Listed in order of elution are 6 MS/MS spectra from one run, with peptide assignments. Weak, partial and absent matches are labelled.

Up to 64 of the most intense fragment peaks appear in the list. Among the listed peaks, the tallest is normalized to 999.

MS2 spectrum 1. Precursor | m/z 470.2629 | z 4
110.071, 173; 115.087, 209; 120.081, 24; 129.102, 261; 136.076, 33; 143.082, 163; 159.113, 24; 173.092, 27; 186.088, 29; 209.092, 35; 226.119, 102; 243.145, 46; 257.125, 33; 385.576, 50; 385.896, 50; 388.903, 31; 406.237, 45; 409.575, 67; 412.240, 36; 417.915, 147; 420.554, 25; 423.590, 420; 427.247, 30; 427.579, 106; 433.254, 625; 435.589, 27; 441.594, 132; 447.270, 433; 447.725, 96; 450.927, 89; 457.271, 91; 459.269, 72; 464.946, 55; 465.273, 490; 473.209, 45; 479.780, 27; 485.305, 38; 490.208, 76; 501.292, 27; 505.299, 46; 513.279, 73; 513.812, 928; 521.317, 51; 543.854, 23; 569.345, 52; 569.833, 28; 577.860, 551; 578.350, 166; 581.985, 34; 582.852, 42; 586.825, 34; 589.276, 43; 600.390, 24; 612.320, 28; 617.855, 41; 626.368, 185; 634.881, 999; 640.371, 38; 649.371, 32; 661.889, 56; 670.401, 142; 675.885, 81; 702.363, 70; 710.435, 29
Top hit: unknown

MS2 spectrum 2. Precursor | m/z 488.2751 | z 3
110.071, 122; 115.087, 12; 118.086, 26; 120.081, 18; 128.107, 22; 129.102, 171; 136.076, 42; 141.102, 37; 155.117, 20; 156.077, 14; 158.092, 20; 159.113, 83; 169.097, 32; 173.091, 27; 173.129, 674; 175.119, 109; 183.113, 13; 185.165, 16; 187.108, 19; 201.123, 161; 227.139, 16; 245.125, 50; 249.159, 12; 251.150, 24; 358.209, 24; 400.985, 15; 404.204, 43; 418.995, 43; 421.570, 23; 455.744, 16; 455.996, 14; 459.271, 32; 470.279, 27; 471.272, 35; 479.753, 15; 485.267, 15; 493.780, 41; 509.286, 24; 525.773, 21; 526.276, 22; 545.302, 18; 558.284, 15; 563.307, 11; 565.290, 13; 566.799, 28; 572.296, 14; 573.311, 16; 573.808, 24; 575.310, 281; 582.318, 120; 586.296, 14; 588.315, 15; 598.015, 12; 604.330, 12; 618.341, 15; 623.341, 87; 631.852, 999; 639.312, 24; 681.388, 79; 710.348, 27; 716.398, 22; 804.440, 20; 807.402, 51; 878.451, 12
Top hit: TVLYNRKEGRQV
Confidence in the match: confident
Next best: -
Molecular formula: C63H107N21O19 | Calculated mass: 1461.8052 Da | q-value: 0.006 | Order not fixed by the main ion series: N5-R6, G9-Q11
Assigned peaks:
110.071, 122 = unassigned; 115.087, 12 = unassigned; 118.086, 26 = y1; 120.081, 18 = unassigned; 128.107, 22 = unassigned; 129.102, 171 = unassigned; 136.076, 42 = immonium Y; 141.102, 37 = unassigned; 155.117, 20 = unassigned; 156.077, 14 = unassigned; 158.092, 20 = unassigned; 159.113, 83 = unassigned; 169.097, 32 = unassigned; 173.091, 27 = unassigned; 173.129, 674 = a2; 175.119, 109 = unassigned; 183.113, 13 = b2-H2O; 185.165, 16 = unassigned; 187.108, 19 = unassigned; 201.123, 161 = b2; 227.139, 16 = unassigned; 245.125, 50 = unassigned; 249.159, 12 = unassigned; 251.150, 24 = unassigned; 358.209, 24 = unassigned; 400.985, 15 = unassigned; 404.204, 43 = unassigned; 418.995, 43 = unassigned; 421.570, 23 = y10^3; 455.744, 16 = unassigned; 455.996, 14 = unassigned; 459.271, 32 = y4; 470.279, 27 = unassigned; 471.272, 35 = unassigned; 479.753, 15 = unassigned; 485.267, 15 = y8-NH3^2; 493.780, 41 = y8^2; 509.286, 24 = unassigned; 525.773, 21 = unassigned; 526.276, 22 = unassigned; 545.302, 18 = unassigned; 558.284, 15 = unassigned; 563.307, 11 = unassigned; 565.290, 13 = unassigned; 566.799, 28 = y9-NH3^2; 572.296, 14 = unassigned; 573.311, 16 = unassigned; 573.808, 24 = unassigned; 575.310, 281 = y9^2; 582.318, 120 = unassigned; 586.296, 14 = unassigned; 588.315, 15 = y5; 598.015, 12 = unassigned; 604.330, 12 = unassigned; 618.341, 15 = unassigned; 623.341, 87 = y10-NH3^2; 631.852, 999 = y10^2; 639.312, 24 = unassigned; 681.388, 79 = y11^2; 710.348, 27 = unassigned; 716.398, 22 = y6; 804.440, 20 = unassigned; 807.402, 51 = unassigned; 878.451, 12 = unassigned

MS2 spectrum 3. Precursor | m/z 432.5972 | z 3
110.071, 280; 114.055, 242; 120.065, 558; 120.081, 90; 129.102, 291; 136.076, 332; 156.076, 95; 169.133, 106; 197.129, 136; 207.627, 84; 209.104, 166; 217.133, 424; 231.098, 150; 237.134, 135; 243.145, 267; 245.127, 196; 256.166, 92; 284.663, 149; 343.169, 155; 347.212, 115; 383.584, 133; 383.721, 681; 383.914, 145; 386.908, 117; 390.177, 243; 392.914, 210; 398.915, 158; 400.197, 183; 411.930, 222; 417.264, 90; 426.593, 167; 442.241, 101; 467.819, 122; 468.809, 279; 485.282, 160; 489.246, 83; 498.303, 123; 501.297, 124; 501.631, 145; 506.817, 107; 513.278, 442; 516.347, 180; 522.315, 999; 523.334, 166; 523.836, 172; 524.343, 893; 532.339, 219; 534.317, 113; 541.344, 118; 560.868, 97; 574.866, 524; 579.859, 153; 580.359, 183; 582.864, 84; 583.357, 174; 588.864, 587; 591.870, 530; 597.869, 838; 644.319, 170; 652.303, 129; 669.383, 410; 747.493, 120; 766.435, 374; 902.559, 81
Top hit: [Acetyl]-AGLPRRIIKET
Confidence in the match: probable
Next best: -
Molecular formula: C57H102N18O16 | Calculated mass: 1294.7721 Da | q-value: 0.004 | Order not fixed by the main ion series: G2-L3, P4-R6, I7-K9
Assigned peaks:
110.071, 280 = unassigned; 114.055, 242 = b1; 120.065, 558 = y1; 120.081, 90 = unassigned; 129.102, 291 = unassigned; 136.076, 332 = unassigned; 156.076, 95 = unassigned; 169.133, 106 = unassigned; 197.129, 136 = unassigned; 207.627, 84 = unassigned; 209.104, 166 = unassigned; 217.133, 424 = unassigned; 231.098, 150 = y2-H2O; 237.134, 135 = y4-NH3^2; 243.145, 267 = unassigned; 245.127, 196 = unassigned; 256.166, 92 = a3; 284.663, 149 = unassigned; 343.169, 155 = unassigned; 347.212, 115 = b6^2; 383.584, 133 = unassigned; 383.721, 681 = unassigned; 383.914, 145 = unassigned; 386.908, 117 = unassigned; 390.177, 243 = unassigned; 392.914, 210 = unassigned; 398.915, 158 = unassigned; 400.197, 183 = unassigned; 411.930, 222 = unassigned; 417.264, 90 = unassigned; 426.593, 167 = precursor-H2O^3; 442.241, 101 = unassigned; 467.819, 122 = unassigned; 468.809, 279 = unassigned; 485.282, 160 = unassigned; 489.246, 83 = unassigned; 498.303, 123 = y8-NH3^2; 501.297, 124 = unassigned; 501.631, 145 = unassigned; 506.817, 107 = y8^2; 513.278, 442 = unassigned; 516.347, 180 = unassigned; 522.315, 999 = unassigned; 523.334, 166 = unassigned; 523.836, 172 = unassigned; 524.343, 893 = b9^2; 532.339, 219 = unassigned; 534.317, 113 = unassigned; 541.344, 118 = unassigned; 560.868, 97 = unassigned; 574.866, 524 = unassigned; 579.859, 153 = b10-H2O^2; 580.359, 183 = b10-H2O^2 M+1; 582.864, 84 = y10-H2O^2; 583.357, 174 = y10-NH3^2; 588.864, 587 = b10^2; 591.870, 530 = y10^2; 597.869, 838 = unassigned; 644.319, 170 = unassigned; 652.303, 129 = unassigned; 669.383, 410 = unassigned; 747.493, 120 = unassigned; 766.435, 374 = unassigned; 902.559, 81 = b8-NH3

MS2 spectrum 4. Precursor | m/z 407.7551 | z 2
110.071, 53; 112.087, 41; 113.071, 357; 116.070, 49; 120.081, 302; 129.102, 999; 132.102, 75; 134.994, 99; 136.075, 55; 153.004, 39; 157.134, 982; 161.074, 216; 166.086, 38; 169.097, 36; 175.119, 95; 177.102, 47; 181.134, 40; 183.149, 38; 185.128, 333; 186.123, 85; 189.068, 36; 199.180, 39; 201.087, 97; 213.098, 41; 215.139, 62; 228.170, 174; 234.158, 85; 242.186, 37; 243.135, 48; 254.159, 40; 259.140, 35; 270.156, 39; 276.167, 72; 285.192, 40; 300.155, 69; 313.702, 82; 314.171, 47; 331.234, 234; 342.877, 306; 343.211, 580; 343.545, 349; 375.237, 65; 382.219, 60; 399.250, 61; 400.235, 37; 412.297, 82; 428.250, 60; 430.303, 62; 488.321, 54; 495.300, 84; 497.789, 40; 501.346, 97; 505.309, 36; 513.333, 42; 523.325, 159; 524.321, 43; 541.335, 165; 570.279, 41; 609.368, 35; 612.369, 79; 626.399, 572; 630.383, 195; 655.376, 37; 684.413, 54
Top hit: ALEAVKLA
Confidence in the match: likely
Next best: -
Assigned peaks:
110.071, 53 = unassigned; 112.087, 41 = unassigned; 113.071, 357 = unassigned; 116.070, 49 = unassigned; 120.081, 302 = unassigned; 129.102, 999 = unassigned; 132.102, 75 = unassigned; 134.994, 99 = unassigned; 136.075, 55 = unassigned; 153.004, 39 = unassigned; 157.134, 982 = a2; 161.074, 216 = unassigned; 166.086, 38 = unassigned; 169.097, 36 = unassigned; 175.119, 95 = unassigned; 177.102, 47 = unassigned; 181.134, 40 = unassigned; 183.149, 38 = unassigned; 185.128, 333 = b2; 186.123, 85 = unassigned; 189.068, 36 = unassigned; 199.180, 39 = unassigned; 201.087, 97 = unassigned; 213.098, 41 = unassigned; 215.139, 62 = unassigned; 228.170, 174 = unassigned; 234.158, 85 = unassigned; 242.186, 37 = unassigned; 243.135, 48 = unassigned; 254.159, 40 = unassigned; 259.140, 35 = unassigned; 270.156, 39 = unassigned; 276.167, 72 = unassigned; 285.192, 40 = unassigned; 300.155, 69 = int. EAV; 313.702, 82 = unassigned; 314.171, 47 = b3; 331.234, 234 = y3; 342.877, 306 = unassigned; 343.211, 580 = unassigned; 343.545, 349 = unassigned; 375.237, 65 = unassigned; 382.219, 60 = unassigned; 399.250, 61 = unassigned; 400.235, 37 = unassigned; 412.297, 82 = unassigned; 428.250, 60 = int. EAVK; 430.303, 62 = y4; 488.321, 54 = unassigned; 495.300, 84 = unassigned; 497.789, 40 = unassigned; 501.346, 97 = unassigned; 505.309, 36 = unassigned; 513.333, 42 = unassigned; 523.325, 159 = unassigned; 524.321, 43 = unassigned; 541.335, 165 = unassigned; 570.279, 41 = unassigned; 609.368, 35 = unassigned; 612.369, 79 = b6; 626.399, 572 = unassigned; 630.383, 195 = y6; 655.376, 37 = unassigned; 684.413, 54 = unassigned

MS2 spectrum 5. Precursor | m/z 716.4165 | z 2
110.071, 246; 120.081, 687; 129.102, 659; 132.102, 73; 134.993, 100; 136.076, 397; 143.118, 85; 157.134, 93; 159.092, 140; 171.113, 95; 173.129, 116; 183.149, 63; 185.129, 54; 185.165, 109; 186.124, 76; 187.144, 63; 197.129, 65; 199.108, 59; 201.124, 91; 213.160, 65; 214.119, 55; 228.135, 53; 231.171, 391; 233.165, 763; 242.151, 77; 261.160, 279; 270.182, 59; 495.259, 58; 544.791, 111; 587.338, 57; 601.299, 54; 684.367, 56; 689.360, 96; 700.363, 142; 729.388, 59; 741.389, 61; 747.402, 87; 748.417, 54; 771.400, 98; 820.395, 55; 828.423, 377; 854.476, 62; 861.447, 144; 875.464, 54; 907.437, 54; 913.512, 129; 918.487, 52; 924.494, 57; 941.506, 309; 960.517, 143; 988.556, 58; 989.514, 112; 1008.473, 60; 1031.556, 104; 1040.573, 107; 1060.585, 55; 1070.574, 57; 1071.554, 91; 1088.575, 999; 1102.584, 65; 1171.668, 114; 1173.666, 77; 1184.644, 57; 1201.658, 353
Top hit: FISGDKVNVAGLVL
Confidence in the match: confident
Next best: -
Molecular formula: C66H110N16O19 | Calculated mass: 1430.8133 Da | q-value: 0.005 | Order not fixed by the main ion series: F1-I2, S3-V7
Assigned peaks:
110.071, 246 = unassigned; 120.081, 687 = immonium F; 129.102, 659 = unassigned; 132.102, 73 = y1; 134.993, 100 = unassigned; 136.076, 397 = unassigned; 143.118, 85 = int. VA-CO; 157.134, 93 = unassigned; 159.092, 140 = unassigned; 171.113, 95 = int. VA; 173.129, 116 = int. IS-CO; 183.149, 63 = unassigned; 185.129, 54 = unassigned; 185.165, 109 = unassigned; 186.124, 76 = int. VN-CO; 187.144, 63 = unassigned; 197.129, 65 = unassigned; 199.108, 59 = unassigned; 201.124, 91 = int. IS; 213.160, 65 = y2-H2O; 214.119, 55 = int. VN; 228.135, 53 = int. VAG; 231.171, 391 = y2; 233.165, 763 = a2; 242.151, 77 = int. AGL; 261.160, 279 = b2; 270.182, 59 = int. GLV; 495.259, 58 = unassigned; 544.791, 111 = b11^2; 587.338, 57 = unassigned; 601.299, 54 = unassigned; 684.367, 56 = unassigned; 689.360, 96 = unassigned; 700.363, 142 = unassigned; 729.388, 59 = b7-H2O; 741.389, 61 = unassigned; 747.402, 87 = b7; 748.417, 54 = unassigned; 771.400, 98 = unassigned; 820.395, 55 = unassigned; 828.423, 377 = unassigned; 854.476, 62 = unassigned; 861.447, 144 = b8; 875.464, 54 = unassigned; 907.437, 54 = unassigned; 913.512, 129 = unassigned; 918.487, 52 = unassigned; 924.494, 57 = unassigned; 941.506, 309 = unassigned; 960.517, 143 = b9; 988.556, 58 = unassigned; 989.514, 112 = unassigned; 1008.473, 60 = unassigned; 1031.556, 104 = b10; 1040.573, 107 = unassigned; 1060.585, 55 = a11; 1070.574, 57 = unassigned; 1071.554, 91 = b11-NH3; 1088.575, 999 = b11; 1102.584, 65 = unassigned; 1171.668, 114 = y12; 1173.666, 77 = a12; 1184.644, 57 = unassigned; 1201.658, 353 = b12

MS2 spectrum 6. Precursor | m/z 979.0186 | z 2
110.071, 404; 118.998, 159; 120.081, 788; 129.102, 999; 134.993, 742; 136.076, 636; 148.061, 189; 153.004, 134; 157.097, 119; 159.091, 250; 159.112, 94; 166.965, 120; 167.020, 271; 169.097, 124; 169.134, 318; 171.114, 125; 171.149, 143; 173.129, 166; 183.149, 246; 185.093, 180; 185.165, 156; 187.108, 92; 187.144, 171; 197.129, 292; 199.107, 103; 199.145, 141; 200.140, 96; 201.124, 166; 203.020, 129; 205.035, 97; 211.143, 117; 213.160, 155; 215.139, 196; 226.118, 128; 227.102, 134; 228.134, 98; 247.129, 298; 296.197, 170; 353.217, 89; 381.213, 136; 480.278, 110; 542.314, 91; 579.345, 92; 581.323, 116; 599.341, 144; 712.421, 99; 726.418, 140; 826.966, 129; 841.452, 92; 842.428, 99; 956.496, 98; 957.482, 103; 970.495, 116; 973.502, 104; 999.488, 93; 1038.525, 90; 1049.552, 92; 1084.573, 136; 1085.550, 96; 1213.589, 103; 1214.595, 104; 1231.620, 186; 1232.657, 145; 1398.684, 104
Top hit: TLGDVLIEDQFPSPVVVE
Confidence in the match: probable
Next best: -
Molecular formula: C89H141N19O30 | Calculated mass: 1956.0092 Da | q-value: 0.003 | Order not fixed by the main ion series: T1-L2, G3-L6, E8-D9, Q10-F11, P12-S13, P14-V16
Assigned peaks:
110.071, 404 = unassigned; 118.998, 159 = unassigned; 120.081, 788 = immonium F; 129.102, 999 = unassigned; 134.993, 742 = unassigned; 136.076, 636 = unassigned; 148.061, 189 = y1; 153.004, 134 = unassigned; 157.097, 119 = unassigned; 159.091, 250 = unassigned; 159.112, 94 = unassigned; 166.965, 120 = unassigned; 167.020, 271 = unassigned; 169.097, 124 = unassigned; 169.134, 318 = unassigned; 171.114, 125 = unassigned; 171.149, 143 = unassigned; 173.129, 166 = unassigned; 183.149, 246 = unassigned; 185.093, 180 = unassigned; 185.165, 156 = unassigned; 187.108, 92 = unassigned; 187.144, 171 = a2; 197.129, 292 = b2-H2O; 199.107, 103 = unassigned; 199.145, 141 = unassigned; 200.140, 96 = unassigned; 201.124, 166 = unassigned; 203.020, 129 = unassigned; 205.035, 97 = unassigned; 211.143, 117 = unassigned; 213.160, 155 = unassigned; 215.139, 196 = b2; 226.118, 128 = unassigned; 227.102, 134 = unassigned; 228.134, 98 = unassigned; 247.129, 298 = y2; 296.197, 170 = int. PVV; 353.217, 89 = unassigned; 381.213, 136 = int. PSPV; 480.278, 110 = int. PSPVV; 542.314, 91 = y5; 579.345, 92 = unassigned; 581.323, 116 = b6-H2O; 599.341, 144 = b6; 712.421, 99 = b7; 726.418, 140 = unassigned; 826.966, 129 = unassigned; 841.452, 92 = unassigned; 842.428, 99 = unassigned; 956.496, 98 = b9; 957.482, 103 = unassigned; 970.495, 116 = precursor-NH3^2; 973.502, 104 = unassigned; 999.488, 93 = unassigned; 1038.525, 90 = unassigned; 1049.552, 92 = unassigned; 1084.573, 136 = unassigned; 1085.550, 96 = unassigned; 1213.589, 103 = unassigned; 1214.595, 104 = b11-NH3; 1231.620, 186 = b11; 1232.657, 145 = unassigned; 1398.684, 104 = b13-NH3

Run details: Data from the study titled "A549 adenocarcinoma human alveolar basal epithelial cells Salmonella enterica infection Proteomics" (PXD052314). Species listed for the study: Escherichia coli and Homo sapiens. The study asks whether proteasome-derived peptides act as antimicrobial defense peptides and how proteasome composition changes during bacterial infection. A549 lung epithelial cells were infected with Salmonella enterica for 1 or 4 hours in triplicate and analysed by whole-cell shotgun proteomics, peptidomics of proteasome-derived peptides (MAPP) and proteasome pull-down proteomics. Sample conditions: strain: A549; material: cells. The workflow contained no protease digestion step. Instrument = Orbitrap Exploris 480; fragmentation = HCD.